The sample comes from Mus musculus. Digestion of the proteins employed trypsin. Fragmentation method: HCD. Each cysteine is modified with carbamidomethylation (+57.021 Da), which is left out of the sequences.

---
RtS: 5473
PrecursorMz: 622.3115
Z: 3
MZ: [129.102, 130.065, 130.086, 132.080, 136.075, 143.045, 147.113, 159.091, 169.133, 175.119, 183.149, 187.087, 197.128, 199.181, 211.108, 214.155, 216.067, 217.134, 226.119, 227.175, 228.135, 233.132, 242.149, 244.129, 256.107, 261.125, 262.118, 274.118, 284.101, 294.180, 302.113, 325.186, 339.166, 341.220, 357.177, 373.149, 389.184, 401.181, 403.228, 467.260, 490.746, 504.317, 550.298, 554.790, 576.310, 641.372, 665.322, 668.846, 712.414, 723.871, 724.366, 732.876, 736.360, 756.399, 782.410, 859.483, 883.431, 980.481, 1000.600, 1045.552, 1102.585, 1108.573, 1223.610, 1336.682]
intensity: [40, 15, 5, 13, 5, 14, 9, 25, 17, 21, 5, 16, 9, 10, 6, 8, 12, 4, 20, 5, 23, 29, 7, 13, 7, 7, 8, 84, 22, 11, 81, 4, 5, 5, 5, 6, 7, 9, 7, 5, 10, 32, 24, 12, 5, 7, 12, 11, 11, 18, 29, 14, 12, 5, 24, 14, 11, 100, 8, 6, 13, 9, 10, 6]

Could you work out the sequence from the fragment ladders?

Precursor m/z 622.3115, charge 3+, neutral mass 1863.913 Da.

y series (read from the C-terminus; start 19.018, water plus a proton):
y1 175.119: +156.101 = R
y3 403.228: +228.109 = tentatively D + L/I, or E + V, or M + P, order unknown
y4 550.298: +147.070 = F
y5 665.322: +115.024 = D
y6 736.360: +71.038 = A
y7 883.431: +147.071 = F
y8 980.481: +97.050 = P
y9 1108.573: +128.092 = K
y10 1223.610: +115.037 = D
y11 1336.682: +113.072 = L/I
Spacing between the final y ion and MH+: 528.24 = an unassigned stretch

Series: b; read from: N-terminus; start: a proton (1.007):
b2 302.113: +301.106 = tentatively D + W, order unknown
b3 401.181: +99.068 = V

Between the cleavages of b 401.181 and y 1336.682, by the precursor mass: 128.06 = Q

So far the sequence reads [gap 301.106]VQLDKPFADF[gap 228.109]R, with masses in place of the unread parts. L is written for L/I.

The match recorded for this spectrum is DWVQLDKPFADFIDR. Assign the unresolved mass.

- DW: calculated 301.106, observed 301.106
- ID: calculated 228.111, observed 228.109
Calculated mass 1863.916 Da; observed 1863.913 Da.

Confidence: firm
Fragment assignments: [(175.119, "y1"), (403.228, "y3"), (550.298, "y4"), (665.322, "y5"), (736.360, "y6"), (883.431, "y7"), (980.481, "y8"), (490.746, "y8^2+"), (1108.573, "y9"), (554.790, "y9^2+"), (1223.610, "y10"), (1336.682, "y11"), (668.846, "y11^2+"), (732.876, "y12^2+"), (782.410, "y13^2+"), (302.113, "b2"), (401.181, "b3"), (723.871, "y12-H2O^2+"), (724.366, "y12-NH3^2+"), (284.101, "b2-H2O"), (274.118, "a2"), (214.155, "internal-QL-CO"), (228.135, "internal-VQ"), (242.149, "internal-QL"), (244.129, "internal-DK"), (341.220, "internal-VQL"), (357.177, "internal-QLD"), (159.091, "immonium W")]
Further peaks fit a co-eluting peptide: M(+15.99)LQFNLGWFAHPIFK, 3+, precursor 622.32. Ions: y1 147.113, b2 261.125, y2 294.180, b3 389.184, y4 504.317, y5 641.372, y6 712.414, y7 859.483, y8 1045.552, y9 1102.585